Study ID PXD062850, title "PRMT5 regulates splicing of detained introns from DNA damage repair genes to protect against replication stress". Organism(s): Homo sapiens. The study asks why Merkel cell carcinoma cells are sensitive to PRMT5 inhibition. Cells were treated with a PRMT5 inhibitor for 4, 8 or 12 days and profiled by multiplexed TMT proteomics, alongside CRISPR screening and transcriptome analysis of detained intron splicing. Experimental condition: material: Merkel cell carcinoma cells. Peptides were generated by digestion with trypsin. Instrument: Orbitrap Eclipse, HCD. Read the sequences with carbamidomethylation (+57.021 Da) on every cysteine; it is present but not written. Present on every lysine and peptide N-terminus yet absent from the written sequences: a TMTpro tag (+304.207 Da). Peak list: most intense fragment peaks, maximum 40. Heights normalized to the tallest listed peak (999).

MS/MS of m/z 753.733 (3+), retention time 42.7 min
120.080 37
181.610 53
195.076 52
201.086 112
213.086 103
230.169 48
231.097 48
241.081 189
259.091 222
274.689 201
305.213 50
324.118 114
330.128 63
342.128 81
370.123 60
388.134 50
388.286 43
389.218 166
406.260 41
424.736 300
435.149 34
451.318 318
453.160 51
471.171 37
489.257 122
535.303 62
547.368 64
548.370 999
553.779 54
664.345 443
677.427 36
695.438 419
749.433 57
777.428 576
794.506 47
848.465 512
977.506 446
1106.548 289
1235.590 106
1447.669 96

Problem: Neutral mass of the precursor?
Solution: 2258.177 Da; that is (m/z − 1.00728) times 3.

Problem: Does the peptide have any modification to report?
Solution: No, none.

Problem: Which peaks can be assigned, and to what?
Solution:
| m/z | ion |
|---|---|
| 120.080 | Imm-F |
| 201.086 | internal-AE |
| 213.086 | internal-ET-H2O |
| 231.097 | internal-ET |
| 241.081 | internal-EE-H2O |
| 259.091 | internal-EE |
| 274.689 | y2^2 |
| 305.213 | tag ion |
| 330.128 | internal-AEE |
| 370.123 | internal-EEE-H2O |
| 388.134 | internal-EEE |
| 406.260 | b1 |
| 451.318 | y1 |
| 535.303 | b2 |
| 548.370 | y2 |
| 664.345 | b3 |
| 677.427 | y3-H2O |
| 695.438 | y3 |
| 749.433 | a4 |
| 777.428 | b4 |
| 794.506 | y4 |
| 848.465 | b5 |
| 977.506 | b6 |
| 1106.548 | b7 |
| 1235.590 | b8 |
| 1447.669 | b10-H2O |

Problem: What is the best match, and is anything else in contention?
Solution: TEEIAEEEETVFPK
Confidence: 99%
Runners-up: -

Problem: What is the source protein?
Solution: Nucleolar RNA helicase 2 (DDX21, Q9NR30), residues 41 to 54.

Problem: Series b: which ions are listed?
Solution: b1, b2, b3, b4, b5, b6, b7 and b8.

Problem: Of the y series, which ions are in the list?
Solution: y1, y2, y3 and y4.

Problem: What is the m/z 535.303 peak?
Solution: The peak at m/z 535.303 belongs to b2, i.e. the first 2 residues (TE), charge 1+.